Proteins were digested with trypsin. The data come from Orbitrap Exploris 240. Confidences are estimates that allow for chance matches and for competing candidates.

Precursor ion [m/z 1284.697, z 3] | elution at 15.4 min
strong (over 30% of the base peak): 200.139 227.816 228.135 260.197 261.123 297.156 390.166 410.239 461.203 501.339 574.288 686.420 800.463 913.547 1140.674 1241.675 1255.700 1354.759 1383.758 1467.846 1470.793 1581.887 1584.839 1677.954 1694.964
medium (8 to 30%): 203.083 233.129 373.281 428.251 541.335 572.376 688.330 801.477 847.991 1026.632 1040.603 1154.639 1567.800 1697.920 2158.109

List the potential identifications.
NISLLNTLEKDILNLPYEALNSQDNIINNAGAILK 99%

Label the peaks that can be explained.
200.14 is a2, 228.14 is b2, 233.13 is internal-PY-CO, 260.20 is y2, 261.12 is internal-PY, 297.16 is b3-H2O, 373.28 is y3, 390.17 is internal-PYE, 410.24 is b4-H2O, 428.25 is b4, 461.20 is internal-PYEA, 501.34 is y5, 541.34 is b5, 572.38 is y6, 574.29 is internal-PYEAL, 686.42 is y7, 688.33 is internal-PYEALN, 800.46 is y8, 847.99 is b15 2+, 913.55 is y9, 1026.63 is y10, 1140.67 is y11, 1241.68 is b11, 1255.70 is y12, 1354.76 is b12, 1383.76 is y13, 1467.85 is b13, 1470.79 is y14, 1567.80 is y15-NH3, 1581.89 is b14, 1584.84 is y15, 1677.95 is b15-NH3, 1694.96 is b15, 1697.92 is y16, 2158.11 is y20

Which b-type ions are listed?
b2, b4, b5, b11, b12, b13, b14 and b15.

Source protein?
Methyl-accepting chemotaxis protein (FZV72_03980, A0A5Y8Y8B1), residues 61 to 95 (not unique: other genes encoding it, 3).